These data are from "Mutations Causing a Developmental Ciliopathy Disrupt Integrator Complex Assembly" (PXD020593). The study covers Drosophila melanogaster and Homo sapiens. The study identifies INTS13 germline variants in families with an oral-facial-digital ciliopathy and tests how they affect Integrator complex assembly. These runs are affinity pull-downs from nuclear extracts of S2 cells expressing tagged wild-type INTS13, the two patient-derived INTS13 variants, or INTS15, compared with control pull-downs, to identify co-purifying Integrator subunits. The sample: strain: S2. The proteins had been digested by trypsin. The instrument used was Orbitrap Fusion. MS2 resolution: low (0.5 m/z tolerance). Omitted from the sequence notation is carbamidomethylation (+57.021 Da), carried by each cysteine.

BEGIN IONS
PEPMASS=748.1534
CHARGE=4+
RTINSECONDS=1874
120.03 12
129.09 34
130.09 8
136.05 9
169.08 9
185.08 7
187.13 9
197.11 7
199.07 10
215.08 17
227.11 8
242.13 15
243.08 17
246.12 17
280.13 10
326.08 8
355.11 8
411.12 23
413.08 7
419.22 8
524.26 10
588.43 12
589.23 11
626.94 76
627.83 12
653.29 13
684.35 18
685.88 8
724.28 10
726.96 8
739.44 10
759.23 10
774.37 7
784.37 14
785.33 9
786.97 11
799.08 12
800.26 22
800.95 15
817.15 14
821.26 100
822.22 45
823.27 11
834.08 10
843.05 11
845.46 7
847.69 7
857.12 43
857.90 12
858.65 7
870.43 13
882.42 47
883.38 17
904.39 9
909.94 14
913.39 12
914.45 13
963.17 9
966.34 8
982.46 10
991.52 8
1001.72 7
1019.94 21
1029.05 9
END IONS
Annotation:
* 246.12 = y2 +AR
* 524.26 = y4 +YD
* 653.29 = y5 +E
* 724.28 = y6 +A
* 821.26 = y7 +P
* 411.12 = y7^2+
* 834.08 = y14^2+
* 242.13 = b2 +LK
* 800.26 = b15^2+
* 857.12 = b16^2+ +I
* 913.39 = b17^2+ +L
* 1029.05 = b19^2+ +ET
* 136.05 = immonium Y
* 822.22 = y7 isotope
First choice: LKPGDLVGVNKDSYLILETLPAEYDAR
Probability correct: 99%
Monoisotopic mass: 2988.5808 Da; Precursor error: +1.2 ppm; Explained intensity: 34%; Bonds covered: 11 of 26; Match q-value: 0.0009; Protein match: 26S proteasome regulatory complex subunit p50 (Rpt5, Q9V3V6); Taxon: Drosophila melanogaster